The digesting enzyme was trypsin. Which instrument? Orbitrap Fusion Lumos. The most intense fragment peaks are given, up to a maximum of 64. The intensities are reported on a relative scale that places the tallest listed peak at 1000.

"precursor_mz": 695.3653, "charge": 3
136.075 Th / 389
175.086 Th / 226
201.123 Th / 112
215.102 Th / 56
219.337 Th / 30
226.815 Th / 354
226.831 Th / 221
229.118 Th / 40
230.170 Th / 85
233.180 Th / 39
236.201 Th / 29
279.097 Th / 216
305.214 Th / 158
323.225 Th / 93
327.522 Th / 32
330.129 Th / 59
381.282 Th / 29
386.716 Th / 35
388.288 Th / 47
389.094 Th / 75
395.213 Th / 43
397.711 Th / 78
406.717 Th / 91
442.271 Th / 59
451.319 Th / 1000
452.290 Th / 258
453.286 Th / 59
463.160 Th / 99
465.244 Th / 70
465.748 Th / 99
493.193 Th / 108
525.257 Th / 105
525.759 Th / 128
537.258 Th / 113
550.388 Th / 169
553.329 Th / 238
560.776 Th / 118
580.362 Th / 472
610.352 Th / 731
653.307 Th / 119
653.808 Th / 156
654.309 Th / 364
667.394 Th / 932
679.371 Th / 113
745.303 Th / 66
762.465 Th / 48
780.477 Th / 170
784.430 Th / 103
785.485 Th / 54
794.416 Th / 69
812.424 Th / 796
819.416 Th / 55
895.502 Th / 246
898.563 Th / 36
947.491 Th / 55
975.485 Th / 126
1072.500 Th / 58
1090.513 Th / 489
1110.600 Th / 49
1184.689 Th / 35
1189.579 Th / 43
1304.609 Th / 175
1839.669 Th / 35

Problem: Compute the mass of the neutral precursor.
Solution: Multiplying (m/z − 1.00728) by 3 gives a neutral mass of 2083.074 Da.

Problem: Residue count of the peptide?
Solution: It contains 12 residues.

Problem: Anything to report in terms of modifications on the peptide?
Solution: Yes, list a TMTpro tag on the N-terminus, oxidation on W4 and a TMTpro tag on K12.

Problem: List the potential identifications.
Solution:
- (+304.21)-FTGW(+15.99)YDVDLSEK(+304.21) (confidence 0.90)

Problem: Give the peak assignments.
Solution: {"immonium Y": 136.075, "internal LS": 201.123, "internal DV": 215.102, "internal DL": 229.118, "internal YD": 279.097, "cleaved tag": 305.214, "internal DVD": 330.129, "y1": 451.319, "internal YDVD": 493.193, "b2": 553.329, "y2": 580.362, "b3": 610.352, "y3": 667.394, "y4-H2O": 762.465, "y4": 780.477, "a4": 784.430, "b4-H2O": 794.416, "b4": 812.424, "y5": 895.502, "a5": 947.491, "b5": 975.485, "b6-H2O": 1072.500, "b6": 1090.513, "b7": 1189.579, "b8": 1304.609}